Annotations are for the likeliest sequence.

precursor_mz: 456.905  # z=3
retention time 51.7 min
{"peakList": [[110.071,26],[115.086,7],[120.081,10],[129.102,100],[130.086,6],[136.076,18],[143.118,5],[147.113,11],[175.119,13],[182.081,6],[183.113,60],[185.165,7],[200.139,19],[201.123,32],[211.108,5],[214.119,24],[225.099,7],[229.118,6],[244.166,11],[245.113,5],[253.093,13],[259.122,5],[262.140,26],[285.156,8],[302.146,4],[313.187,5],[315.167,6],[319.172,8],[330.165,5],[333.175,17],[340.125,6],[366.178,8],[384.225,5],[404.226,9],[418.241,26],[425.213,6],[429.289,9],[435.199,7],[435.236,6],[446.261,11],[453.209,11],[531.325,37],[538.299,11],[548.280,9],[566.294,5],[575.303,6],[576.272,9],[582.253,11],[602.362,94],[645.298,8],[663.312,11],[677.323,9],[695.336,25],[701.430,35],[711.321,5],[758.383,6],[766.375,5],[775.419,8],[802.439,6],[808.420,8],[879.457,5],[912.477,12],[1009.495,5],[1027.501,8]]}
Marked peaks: y2+ +KD (262.140) | y3+ +A (333.175) | y4+ +I (446.261) | y5+ +E (575.303) | y7+ +SL (775.419) | y8+ +H (912.477) | y9+ +D (1027.501) | b2+ +EV (229.118) | y2-NH3+ (245.113) | y3-H2O+ (315.167) | y9-H2O+ (1009.495) | b2-H2O+ (211.108) | b5-H2O+ (576.272) | b6-H2O+ (663.312) | a2+ (201.123) | int(SLE) (330.165) | int(DHS) (340.125) | int(LDH) (366.178) | int(LDHS) (453.209) | Imm-H (110.071)
First choice: EVLDHSLEIAKD
Probability correct: 0.99
PTMs: none; Backbone bonds with an ion: 8 of 11; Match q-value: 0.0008; Measured neutral mass: 1367.693 Da; Residues the ladder does not order: E1-V2, S6-L7, K11-D12

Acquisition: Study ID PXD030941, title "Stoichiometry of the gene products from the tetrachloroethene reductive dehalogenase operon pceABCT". Digestion enzyme: trypsin. Acquisition was done on Orbitrap Exploris 480.